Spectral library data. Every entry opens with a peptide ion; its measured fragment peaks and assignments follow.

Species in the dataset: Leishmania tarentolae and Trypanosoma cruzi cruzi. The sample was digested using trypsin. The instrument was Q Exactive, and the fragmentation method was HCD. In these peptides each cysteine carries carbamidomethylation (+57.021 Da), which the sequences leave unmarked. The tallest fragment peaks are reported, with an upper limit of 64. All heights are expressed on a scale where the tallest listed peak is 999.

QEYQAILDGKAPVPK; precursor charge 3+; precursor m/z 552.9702
118.408, 67 / 120.081, 175 / 129.066, 84 / 129.102, 496 <y1-H2O> / 130.085, 75 <y1-NH3> / 136.076, 999 <Y immonium> / 147.113, 97 <y1> / 157.133, 153 <internal AI-CO>
159.092, 86 / 175.119, 95 / 178.054, 137 / 181.097, 132 / 185.128, 127 <internal AI> / 186.124, 94 <internal GK> / 190.054, 111 / 195.077, 81
198.791, 68 / 210.025, 151 / 212.039, 116 / 226.155, 150 <y2-H2O> / 230.113, 114 <a2> / 240.096, 84 <b2-H2O> / 244.166, 731 <y2> / 258.108, 101 <b2>
292.129, 158 <internal YQ> / 341.138, 71 / 428.930, 73 / 440.287, 146 <y4> / 462.974, 96 / 672.378, 75 / 674.359, 95 / 696.436, 129 <y7>
811.470, 196 <y8> / 924.551, 128 <y9>
Chance of being right: 99%